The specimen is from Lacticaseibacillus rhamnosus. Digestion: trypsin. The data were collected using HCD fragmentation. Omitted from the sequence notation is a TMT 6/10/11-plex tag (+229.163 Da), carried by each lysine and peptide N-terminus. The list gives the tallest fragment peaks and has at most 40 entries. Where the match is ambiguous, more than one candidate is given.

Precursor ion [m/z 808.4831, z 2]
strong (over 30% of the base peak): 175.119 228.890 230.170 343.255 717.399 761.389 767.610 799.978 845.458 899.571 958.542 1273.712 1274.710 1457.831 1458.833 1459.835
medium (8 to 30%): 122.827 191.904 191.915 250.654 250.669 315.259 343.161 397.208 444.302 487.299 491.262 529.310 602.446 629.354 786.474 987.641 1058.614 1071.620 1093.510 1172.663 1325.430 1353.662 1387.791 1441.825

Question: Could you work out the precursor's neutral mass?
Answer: (m/z − 1.00728) × 2 = 1614.952 Da.

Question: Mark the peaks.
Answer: {"175.119": "y1", "899.571": "y8", "1071.620": "y10", "1172.663": "y11", "1273.712": "y12", "343.255": "b1", "444.302": "b2", "717.399": "b5", "845.458": "b6", "958.542": "b7", "315.259": "a1", "799.978": "prec-NH3++", "230.170": "cleaved tag", "1274.710": "y12 M+1"}

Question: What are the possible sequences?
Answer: LTTGDQLVLSAIR
Posterior probability: 99%

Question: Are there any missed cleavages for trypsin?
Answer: It has none.